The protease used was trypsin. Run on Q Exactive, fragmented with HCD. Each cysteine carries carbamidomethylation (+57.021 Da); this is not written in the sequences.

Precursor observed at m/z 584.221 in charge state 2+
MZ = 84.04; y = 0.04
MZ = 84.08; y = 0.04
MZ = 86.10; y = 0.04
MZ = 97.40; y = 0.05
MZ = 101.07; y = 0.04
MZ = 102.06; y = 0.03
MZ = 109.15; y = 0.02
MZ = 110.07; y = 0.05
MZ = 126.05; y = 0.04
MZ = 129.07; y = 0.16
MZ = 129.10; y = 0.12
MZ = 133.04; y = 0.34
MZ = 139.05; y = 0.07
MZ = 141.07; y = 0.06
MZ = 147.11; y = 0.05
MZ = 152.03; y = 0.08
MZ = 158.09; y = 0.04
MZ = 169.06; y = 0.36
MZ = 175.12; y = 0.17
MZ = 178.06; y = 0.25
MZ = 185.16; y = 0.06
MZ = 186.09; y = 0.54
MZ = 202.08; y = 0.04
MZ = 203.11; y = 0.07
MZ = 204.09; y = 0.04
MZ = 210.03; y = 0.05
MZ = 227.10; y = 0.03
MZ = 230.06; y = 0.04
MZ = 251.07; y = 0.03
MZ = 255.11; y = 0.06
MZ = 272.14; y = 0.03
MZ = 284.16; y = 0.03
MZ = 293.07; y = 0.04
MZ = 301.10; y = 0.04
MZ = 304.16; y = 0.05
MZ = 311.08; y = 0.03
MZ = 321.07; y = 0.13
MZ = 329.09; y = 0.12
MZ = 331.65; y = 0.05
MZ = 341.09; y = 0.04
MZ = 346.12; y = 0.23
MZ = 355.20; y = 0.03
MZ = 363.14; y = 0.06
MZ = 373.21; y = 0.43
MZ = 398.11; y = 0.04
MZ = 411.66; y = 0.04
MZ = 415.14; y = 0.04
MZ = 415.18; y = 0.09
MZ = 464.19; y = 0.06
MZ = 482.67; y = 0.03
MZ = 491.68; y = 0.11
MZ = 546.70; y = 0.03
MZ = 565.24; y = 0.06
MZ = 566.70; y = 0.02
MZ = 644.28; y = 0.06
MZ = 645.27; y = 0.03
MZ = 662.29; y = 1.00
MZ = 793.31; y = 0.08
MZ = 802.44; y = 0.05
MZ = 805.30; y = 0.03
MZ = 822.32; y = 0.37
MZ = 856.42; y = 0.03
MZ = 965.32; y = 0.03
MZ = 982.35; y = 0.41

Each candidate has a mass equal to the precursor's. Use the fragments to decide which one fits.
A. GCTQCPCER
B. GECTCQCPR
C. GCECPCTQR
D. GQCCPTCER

Final answer: D, GQCCPTCER.

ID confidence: 99%
Assignments:
- y5, 662.29
- b2, 186.09
- y7, 982.35
- y6, 822.32
- b2-NH3, 169.06
- imm C(cam), 133.04
- b3, 346.12
- y1, 175.12
- CC internal, 321.07
- b3-NH3, 329.09
- y7^2+, 491.68
- y4, 565.24
- y5-H2O, 644.28
- y3, 464.19
- y2, 304.16
- y5^2+, 331.65
- imm E-H2O, 84.04
- CC-CO internal, 293.07
- imm Q, 101.07
- y6^2+, 411.66
- a2, 158.09
- y8-H2O^2+, 546.70
- imm E, 102.06
- y7-NH3, 965.32
- y7-H2O^2+, 482.67
- y5-NH3, 645.27
- y6-NH3, 805.30